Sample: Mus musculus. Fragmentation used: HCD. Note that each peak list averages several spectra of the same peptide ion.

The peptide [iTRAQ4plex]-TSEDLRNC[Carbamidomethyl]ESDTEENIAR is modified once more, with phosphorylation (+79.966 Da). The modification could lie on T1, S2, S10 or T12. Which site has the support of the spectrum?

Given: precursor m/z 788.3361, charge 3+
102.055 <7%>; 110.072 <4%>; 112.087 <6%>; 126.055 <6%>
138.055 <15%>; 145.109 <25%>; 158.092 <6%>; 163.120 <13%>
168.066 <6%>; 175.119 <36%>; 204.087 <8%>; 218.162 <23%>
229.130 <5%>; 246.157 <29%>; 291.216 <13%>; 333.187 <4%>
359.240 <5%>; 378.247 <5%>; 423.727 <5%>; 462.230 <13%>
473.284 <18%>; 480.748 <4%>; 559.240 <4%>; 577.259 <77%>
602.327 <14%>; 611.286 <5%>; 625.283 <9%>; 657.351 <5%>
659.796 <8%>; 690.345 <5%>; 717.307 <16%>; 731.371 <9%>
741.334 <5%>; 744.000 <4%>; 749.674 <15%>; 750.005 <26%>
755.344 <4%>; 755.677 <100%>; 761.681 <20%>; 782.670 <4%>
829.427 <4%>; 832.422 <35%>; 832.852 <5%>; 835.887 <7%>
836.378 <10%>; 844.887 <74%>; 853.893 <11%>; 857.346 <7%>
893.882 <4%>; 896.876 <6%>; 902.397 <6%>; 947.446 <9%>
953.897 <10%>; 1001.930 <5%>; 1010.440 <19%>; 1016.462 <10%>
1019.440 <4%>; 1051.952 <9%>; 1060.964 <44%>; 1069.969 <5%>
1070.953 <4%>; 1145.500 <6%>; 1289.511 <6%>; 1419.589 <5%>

Site assignment: S10 ([iTRAQ4plex]-TSEDLRNC[Carbamidomethyl]ES[Phospho]DTEENIAR). The site that agrees with y7 at 832.422 and y8 at 947.446 is S10 and not T12. Localization to S10 is in line with b3 at 462.230, b4 at 577.259 and b9^2 at 625.283; localization to S2 is not. Putting the modification on S10 matches b3 at 462.230, b4 at 577.259 and b9^2 at 625.283; putting it on T1 does not.

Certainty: almost certain
Labelled peaks:
  755.677 parent-H3PO4^3
  577.259 b4
  844.887 y14-H3PO4^2
  175.119 y1
  832.422 y7
  246.157 b1
  145.109 cleaved tag
  218.162 a1
  1010.440 b16-H3PO4^2
  473.284 y4
  717.307 b11-H3PO4^2
  602.327 y5
  462.230 b3
  953.897 b15-H3PO4^2
  1016.462 y9-H3PO4
  947.446 y8
  731.371 y6
  625.283 b9^2
  659.796 b10-H3PO4^2
  102.055 imm. E
  158.092 y1-NH3
  896.876 b14-H3PO4^2
  1145.500 y10-H3PO4
  902.397 y15-H3PO4^2
  112.087 imm. R-NH3
  423.727 b6^2
  359.240 y3
  229.130 y2-NH3
  1419.589 y12-H3PO4
  690.345 b5
  480.748 b7^2
  829.427 b6-NH3
  893.882 y14^2
  782.670 parent-NH3^3
  333.187 b2